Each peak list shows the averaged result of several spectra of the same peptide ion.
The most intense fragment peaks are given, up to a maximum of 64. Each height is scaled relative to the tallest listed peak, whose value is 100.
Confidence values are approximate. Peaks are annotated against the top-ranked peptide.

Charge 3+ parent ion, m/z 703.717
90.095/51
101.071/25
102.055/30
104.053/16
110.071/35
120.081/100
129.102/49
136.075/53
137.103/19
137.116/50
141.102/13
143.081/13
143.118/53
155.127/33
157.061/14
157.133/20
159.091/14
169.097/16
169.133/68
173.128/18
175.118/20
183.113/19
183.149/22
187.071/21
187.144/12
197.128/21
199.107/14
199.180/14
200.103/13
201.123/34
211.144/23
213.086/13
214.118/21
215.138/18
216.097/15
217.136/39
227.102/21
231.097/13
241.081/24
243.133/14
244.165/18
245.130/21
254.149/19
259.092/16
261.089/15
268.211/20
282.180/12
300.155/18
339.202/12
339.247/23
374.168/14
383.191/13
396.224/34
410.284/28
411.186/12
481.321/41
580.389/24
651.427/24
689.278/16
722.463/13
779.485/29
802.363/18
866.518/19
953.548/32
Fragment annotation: 155.13 is y1, 268.21 is y2, 339.25 is y3, 410.28 is y4, 481.32 is y5, 580.39 is y6, 651.43 is y7, 722.46 is y8, 779.49 is y9, 866.52 is y10, 953.55 is y11, 245.13 is b2, 689.28 is b6, 802.36 is b7, 137.12 is y1-H2O, 217.14 is a2, 200.10 is GAA internal, 214.12 is AAA internal, 216.10 is SGA internal, 300.16 is EGI internal, 102.06 is immonium E, 104.05 is immonium M
Match: LMEEEGILAGISSGAAVAAALK(+8.01) - confident
PTMs: a heavy SILAC label on K22 | Molecular formula: C85[13C]6H157N21[15N]2O31S | Monoisotopic mass: 2108.1279 Da | Matched intensity: 35% | Organism: Escherichia coli

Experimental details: The sample comes from Escherichia coli. Fragmentation method: HCD.